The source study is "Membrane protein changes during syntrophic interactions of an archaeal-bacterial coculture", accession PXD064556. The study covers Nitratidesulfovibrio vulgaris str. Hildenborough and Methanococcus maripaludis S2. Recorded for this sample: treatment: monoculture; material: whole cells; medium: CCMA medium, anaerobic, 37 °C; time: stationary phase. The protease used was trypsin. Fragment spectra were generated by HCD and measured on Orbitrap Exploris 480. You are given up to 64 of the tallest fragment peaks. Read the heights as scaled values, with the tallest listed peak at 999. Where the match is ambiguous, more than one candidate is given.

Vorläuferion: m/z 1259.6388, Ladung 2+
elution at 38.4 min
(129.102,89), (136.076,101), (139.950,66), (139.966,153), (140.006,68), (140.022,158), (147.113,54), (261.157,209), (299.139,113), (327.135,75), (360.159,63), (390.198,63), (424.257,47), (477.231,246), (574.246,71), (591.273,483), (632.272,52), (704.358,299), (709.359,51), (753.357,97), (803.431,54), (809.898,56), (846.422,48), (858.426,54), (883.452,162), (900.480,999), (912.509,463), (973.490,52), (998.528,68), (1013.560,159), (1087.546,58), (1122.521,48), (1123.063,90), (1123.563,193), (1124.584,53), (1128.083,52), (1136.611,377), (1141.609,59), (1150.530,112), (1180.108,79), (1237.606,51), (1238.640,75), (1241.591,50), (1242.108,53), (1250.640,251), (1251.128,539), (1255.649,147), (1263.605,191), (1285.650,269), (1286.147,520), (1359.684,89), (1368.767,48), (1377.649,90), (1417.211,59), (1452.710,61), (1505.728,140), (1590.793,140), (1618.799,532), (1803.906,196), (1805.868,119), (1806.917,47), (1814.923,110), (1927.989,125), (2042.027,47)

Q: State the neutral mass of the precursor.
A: From (m/z − 1.00728) × 2 we get 2517.263 Da.

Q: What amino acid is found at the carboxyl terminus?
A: K (lysine).

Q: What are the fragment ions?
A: y1 +K 147.113, y2 +N 261.157, y3 +E 390.198, y4 +S 477.231, y5 +N 591.273, y6 +I 704.358, y7 +V 803.431, y8 +P 900.480, y9 +L 1013.560, y10 +Q 1141.609, y11 +N 1255.649, y12 +I 1368.767, y16^2 912.509, y18^2 +GD 998.528, y20^2 +LY 1136.611, b3 +MDL 360.159, b10 1150.530, b11 +I 1263.605, b12 +N 1377.649, b13 +Q 1505.728, b13^2 753.357, b14 +L 1618.799, b14^2 809.898, b15^2 +P 858.426, b16 +V 1814.923, b17 +I 1927.989, b18 +N 2042.027, y1-H2O 129.102, y5-NH3 574.246, y8-NH3 883.452, y10-NH3 1124.584, y11-NH3 1238.640, y20-NH3^2 1128.083, a10 1122.521, a14 1590.793, parent-H2O^2 1250.640, parent-NH3^2 1251.128, internal PVIN 424.257, imm. Y 136.076

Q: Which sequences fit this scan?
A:
#1 MDLYGDGREIINQLPVINSENK, 99%

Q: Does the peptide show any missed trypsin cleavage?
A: After R8; 1 in total.